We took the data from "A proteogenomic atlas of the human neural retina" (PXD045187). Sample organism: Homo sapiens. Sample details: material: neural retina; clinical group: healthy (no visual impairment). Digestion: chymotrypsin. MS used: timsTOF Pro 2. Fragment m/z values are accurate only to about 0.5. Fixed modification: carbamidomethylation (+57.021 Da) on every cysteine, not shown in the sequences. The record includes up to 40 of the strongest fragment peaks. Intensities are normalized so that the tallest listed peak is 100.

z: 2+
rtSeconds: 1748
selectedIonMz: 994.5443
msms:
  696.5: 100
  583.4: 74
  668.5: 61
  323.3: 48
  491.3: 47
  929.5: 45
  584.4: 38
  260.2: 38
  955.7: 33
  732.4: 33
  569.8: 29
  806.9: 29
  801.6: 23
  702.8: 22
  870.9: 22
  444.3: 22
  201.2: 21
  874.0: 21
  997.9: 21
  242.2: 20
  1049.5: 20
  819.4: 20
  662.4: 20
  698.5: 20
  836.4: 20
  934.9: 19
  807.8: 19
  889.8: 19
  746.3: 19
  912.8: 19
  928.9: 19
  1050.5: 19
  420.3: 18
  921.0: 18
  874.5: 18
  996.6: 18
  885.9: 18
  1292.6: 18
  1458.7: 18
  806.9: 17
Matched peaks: 260.2 is y2 +KL, 420.3 is y3 +C, 491.3 is y4 +A, 732.4 is y6 +IQ, 819.4 is y7 +S, 1049.5 is y9 +TE, 1292.6 is y12 +GSV, 874.0 is y16(2+), 242.2 is b2 +LK, 583.4 is b5 +VNQ, 696.5 is b6 +I, 323.3 is b3-18, 668.5 is a6, 928.9 is b17(2+) or y17-18(2+)
Interpretation: LKVNQIGSVTESIQACKL
Est. probability: 0.50
Close rivals: LKVNQIGSVTESLQACKL [0.50]
Leucine and isoleucine cannot be told apart here.